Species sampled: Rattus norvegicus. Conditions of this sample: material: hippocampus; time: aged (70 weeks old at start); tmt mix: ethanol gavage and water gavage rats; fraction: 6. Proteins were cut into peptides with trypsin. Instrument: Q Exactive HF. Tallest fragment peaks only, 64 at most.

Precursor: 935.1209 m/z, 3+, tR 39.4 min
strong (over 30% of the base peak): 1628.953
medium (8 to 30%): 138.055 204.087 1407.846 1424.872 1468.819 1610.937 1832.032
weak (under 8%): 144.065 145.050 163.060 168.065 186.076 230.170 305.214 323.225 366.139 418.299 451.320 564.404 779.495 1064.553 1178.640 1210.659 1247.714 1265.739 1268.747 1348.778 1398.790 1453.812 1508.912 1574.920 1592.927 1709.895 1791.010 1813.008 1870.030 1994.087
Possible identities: not identified